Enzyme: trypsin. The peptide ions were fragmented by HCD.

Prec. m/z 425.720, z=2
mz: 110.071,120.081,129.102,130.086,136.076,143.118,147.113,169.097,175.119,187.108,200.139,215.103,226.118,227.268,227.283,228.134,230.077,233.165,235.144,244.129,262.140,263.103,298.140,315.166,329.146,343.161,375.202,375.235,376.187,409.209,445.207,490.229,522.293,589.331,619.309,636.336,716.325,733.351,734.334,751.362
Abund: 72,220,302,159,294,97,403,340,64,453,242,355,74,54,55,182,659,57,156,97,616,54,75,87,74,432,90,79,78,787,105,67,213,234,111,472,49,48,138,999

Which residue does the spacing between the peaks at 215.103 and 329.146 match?
The gap is 114.043, which matches asparagine (N), residue mass 114.043.

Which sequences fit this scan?
VDNLFDK (confidence 0.99)

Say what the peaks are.
120.081 is immonium F, 129.102 is y1-H2O, 130.086 is y1-NH3, 147.113 is y1, 187.108 is a2, 200.139 is internal NL-CO, 215.103 is b2, 228.134 is internal NL, 230.077 is internal DN, 244.129 is y2-H2O, 262.140 is y2, 263.103 is internal FD, 329.146 is b3, 343.161 is internal DNL, 375.202 is internal NLF, 376.187 is y6++, 409.209 is y3, 490.229 is internal DNLF, 522.293 is y4, 619.309 is y5-NH3, 636.336 is y5, 733.351 is y6-H2O, 734.334 is y6-NH3, 751.362 is y6

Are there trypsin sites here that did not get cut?
No missed cleavages.

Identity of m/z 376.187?
That's y6++ at m/z 376.187, in other words the last 6 residues (DNLFDK), charge 2+.